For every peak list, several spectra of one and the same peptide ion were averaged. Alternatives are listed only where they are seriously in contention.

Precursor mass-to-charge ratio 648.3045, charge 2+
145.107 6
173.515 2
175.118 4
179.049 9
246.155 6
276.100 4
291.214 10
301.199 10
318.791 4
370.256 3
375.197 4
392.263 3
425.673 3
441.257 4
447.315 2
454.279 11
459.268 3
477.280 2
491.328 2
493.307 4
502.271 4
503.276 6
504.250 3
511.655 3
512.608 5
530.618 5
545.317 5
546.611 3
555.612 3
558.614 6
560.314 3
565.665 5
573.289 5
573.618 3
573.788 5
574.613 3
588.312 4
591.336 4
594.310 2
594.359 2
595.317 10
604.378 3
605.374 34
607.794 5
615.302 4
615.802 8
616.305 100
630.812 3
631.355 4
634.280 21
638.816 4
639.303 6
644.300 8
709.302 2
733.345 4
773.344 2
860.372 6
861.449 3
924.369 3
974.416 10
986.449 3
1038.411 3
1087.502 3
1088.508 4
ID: [iTRAQ4plex]-LNSEGM[Oxidation]EEAR
Estimated confidence: 90%
PTMs: an iTRAQ 4-plex tag on the N-terminus and oxidation on M6
Chemical formula: C48[13C]3H86N15[15N]O21S
Calculated monoisotopic mass: 1294.5945 Da
Share of listed intensity explained: 41%
Bond coverage: 7 of 9
Order taken from the database: G5-E7
Peak assignments:
145.11 cleaved tag
175.12 y1
246.16 y2
375.20 y3
441.26 b3-H2O
459.27 b3
560.31 a4
588.31 b4
616.31 parent-CH4SO^2
639.30 parent-H2O^2
644.30 y6-CH4SO
773.34 y7-CH4SO
860.37 y8-CH4SO
924.37 y8
974.42 y9-CH4SO
986.45 b8-CH4SO
1038.41 y9

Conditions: Sample from Plasmodium falciparum. Ion dissociation was performed by HCD.